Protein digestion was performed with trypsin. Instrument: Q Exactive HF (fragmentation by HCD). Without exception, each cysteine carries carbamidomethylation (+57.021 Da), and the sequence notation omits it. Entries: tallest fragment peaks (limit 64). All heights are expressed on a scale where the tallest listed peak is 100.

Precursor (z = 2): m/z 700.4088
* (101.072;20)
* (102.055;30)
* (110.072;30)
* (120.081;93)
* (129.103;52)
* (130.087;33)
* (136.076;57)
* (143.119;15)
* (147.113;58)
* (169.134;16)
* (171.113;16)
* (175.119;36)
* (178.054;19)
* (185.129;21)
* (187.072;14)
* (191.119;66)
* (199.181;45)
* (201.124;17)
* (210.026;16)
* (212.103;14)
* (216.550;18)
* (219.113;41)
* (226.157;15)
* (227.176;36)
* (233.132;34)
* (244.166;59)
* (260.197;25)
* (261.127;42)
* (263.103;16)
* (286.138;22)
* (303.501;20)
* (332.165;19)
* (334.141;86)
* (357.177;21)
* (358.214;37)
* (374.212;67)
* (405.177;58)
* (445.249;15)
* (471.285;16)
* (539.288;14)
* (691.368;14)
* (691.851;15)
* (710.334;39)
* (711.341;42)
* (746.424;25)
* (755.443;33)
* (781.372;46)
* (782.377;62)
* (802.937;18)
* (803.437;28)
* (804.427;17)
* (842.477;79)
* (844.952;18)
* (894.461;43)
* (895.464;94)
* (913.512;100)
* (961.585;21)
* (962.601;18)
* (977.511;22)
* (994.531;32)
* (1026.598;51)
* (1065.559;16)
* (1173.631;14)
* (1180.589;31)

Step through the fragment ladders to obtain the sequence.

In neutral form, the 2+ precursor at m/z 700.4088 has a mass of 1398.803 Da.

Reading from the C-terminal end, the y series starts at water plus a proton (19.018):
y1 147.113: +128.095 = K
y2 244.166: +97.053 = P
y3 358.214: +114.048 = N
y ion 755.443: +397.229 = a gap that this step does not resolve
y ion 842.477: +87.034 = S
y ion 913.512: +71.035 = A
y ion 1026.598: +113.086 = L/I
y ion 1173.631: +147.033 = M(+15.99)
What remains between the final y ion and the whole peptide (MH+)? 226.18 = tentatively L/I + L/I

We read the b series from the N-terminus, starting from a proton (1.007):
b2 227.176: +226.169 = tentatively L/I + L/I
b3 374.212: +147.036 = M(+15.99)

These steps get as far as [226.169]M(+15.99)LAS[397.229]NPK, leaving the gaps open. I and L are not distinguished.

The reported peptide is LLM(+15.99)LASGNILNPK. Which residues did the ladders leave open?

Gap 226.169 -> LL (226.168)
Gap 397.229 -> GNIL (397.233)
Calculated mass 1398.790 Da; observed 1398.803 Da.

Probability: 99%
Matched peaks:
147.113,y1
244.166,y2
358.214,y3
755.443,y7
842.477,y8
913.512,y9
1026.598,y10
1173.631,y11
227.176,b2
374.212,b3
129.103,y1-H2O
130.087,y1-NH3
226.157,y2-H2O
199.181,a2
332.165,internal M(+15.99)LA
445.249,internal LM(+15.99)LA